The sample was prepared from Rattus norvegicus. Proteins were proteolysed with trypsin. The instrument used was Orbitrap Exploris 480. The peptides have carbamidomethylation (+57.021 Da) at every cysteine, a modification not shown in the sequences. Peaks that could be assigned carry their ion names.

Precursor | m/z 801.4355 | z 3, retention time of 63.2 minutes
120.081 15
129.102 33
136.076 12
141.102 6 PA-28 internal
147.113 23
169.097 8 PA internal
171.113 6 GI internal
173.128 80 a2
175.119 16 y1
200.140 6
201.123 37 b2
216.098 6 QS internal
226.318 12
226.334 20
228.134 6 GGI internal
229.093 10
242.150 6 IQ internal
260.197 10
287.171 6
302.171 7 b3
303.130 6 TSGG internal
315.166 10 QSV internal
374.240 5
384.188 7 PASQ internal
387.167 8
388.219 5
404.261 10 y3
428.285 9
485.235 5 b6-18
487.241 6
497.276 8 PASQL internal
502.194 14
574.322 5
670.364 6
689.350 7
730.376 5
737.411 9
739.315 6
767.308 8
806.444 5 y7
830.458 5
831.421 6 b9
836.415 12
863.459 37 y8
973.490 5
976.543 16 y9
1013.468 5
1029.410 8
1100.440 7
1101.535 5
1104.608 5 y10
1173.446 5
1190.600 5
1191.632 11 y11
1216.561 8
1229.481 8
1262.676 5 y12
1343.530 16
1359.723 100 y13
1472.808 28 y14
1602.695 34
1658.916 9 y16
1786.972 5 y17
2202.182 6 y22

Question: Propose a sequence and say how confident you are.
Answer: TVTSGGIQSVLPASQLGSTVDTKR [99%]

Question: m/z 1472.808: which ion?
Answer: The peak at m/z 1472.808 is y14: the last 14 residues (LPASQLGSTVDTKR), charge 1+.